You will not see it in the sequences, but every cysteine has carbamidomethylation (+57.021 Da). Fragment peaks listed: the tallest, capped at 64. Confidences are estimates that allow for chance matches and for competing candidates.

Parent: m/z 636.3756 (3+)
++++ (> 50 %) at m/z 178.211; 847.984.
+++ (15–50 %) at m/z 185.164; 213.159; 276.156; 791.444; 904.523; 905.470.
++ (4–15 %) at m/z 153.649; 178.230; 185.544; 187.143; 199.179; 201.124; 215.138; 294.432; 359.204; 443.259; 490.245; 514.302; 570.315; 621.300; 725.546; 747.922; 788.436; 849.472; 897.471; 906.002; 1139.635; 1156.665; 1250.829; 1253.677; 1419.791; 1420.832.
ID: VLLSK[GG]LPRPWIVDEK
Probability: 0.99
Mods: a diglycine remnant of ubiquitin on K5
Monoisotopic mass: 1906.1040 Da
Error: +0.5 ppm
Protein match: E3 ubiquitin-protein ligase MIB1 (MIB1, Q86YT6)
Location: 614-628
Neutral mass: 1906.105 Da
Residues whose order the peaks leave open: K5-L6, P7-I11, V12-D13, E14-K15
What each peak is: [(276.156, "y2"), (490.245, "y4"), (1139.635, "y9"), (570.315, "y9^2+"), (747.922, "y11^2+"), (791.444, "y12^2+"), (847.984, "y13^2+"), (904.523, "y14^2+"), (213.159, "b2"), (185.164, "a2"), (201.124, "internal LS"), (443.259, "internal LSK[GG]")]

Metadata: Sample organism: Homo sapiens. Sample conditions: strain: HEK293T; material: cells; genotype: mysterin wild type overexpression; extract: K-ε-GG ubiquitin remnant peptide enrichment. Enzyme used for proteolysis: trypsin. For these measurements the instrument was Orbitrap Fusion Lumos and fragmentation was done by HCD.